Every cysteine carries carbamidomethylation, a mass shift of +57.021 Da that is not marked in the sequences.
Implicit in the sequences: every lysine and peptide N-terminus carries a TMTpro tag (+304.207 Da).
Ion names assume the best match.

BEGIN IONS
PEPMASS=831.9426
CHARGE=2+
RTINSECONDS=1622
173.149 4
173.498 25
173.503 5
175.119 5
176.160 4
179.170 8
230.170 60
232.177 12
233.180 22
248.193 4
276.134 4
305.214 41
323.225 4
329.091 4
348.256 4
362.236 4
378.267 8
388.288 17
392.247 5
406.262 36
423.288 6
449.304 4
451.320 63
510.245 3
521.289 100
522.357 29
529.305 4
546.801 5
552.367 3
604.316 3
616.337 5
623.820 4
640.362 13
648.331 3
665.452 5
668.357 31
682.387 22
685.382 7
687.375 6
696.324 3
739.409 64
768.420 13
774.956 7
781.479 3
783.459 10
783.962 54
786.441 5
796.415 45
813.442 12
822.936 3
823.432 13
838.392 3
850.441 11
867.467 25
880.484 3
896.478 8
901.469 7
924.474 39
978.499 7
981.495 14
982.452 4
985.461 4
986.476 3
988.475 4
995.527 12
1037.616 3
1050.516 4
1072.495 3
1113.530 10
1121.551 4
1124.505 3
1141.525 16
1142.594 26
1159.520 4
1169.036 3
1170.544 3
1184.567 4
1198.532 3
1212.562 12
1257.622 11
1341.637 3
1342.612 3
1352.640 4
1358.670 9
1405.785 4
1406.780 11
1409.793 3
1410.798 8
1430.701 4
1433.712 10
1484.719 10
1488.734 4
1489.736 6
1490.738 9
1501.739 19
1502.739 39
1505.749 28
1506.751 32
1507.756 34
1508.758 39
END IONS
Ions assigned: FQ internal 276.13, intact tag 305.21, a1+ 378.27, b1+ 406.26, y1+ 451.32, b2+ 521.29, y2+ 522.36, a3+ 640.36, b3+ 668.36, y3+ 682.39, y4+ 739.41, a4+ 768.42, b4+ 796.42, precursor-H2O++ 822.94, precursor-NH3++ 823.43, y5-NH3+ 850.44, y5+ 867.47, a5+ 896.48, b5+ 924.47, y6-NH3+ 978.50, b6+ 981.50, y6+ 995.53, a7+ 1113.53, b7-NH3+ 1124.51, b7+ 1141.53, y7+ 1142.59, a8+ 1184.57, b8+ 1212.56, y8+ 1257.62
Top candidate: TDFQQGCAK
Confidence: 99%
Not ruled out: n/a
Modified residues: only the fixed ones
Formula: C59[13C]14H117N15[15N]4O22S
Mass error: +0.8 ppm
Backbone bonds with an ion: 8 of 8
Taxon: Rattus norvegicus
Neutral mass: 1661.871 Da

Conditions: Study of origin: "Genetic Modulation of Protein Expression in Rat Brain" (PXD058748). Taxonomy: Rattus norvegicus. Recorded for this sample: material: whole brain. The proteins underwent trypsin digestion. The peptide ions were fragmented by HCD; the mass spectrometer was Orbitrap Fusion.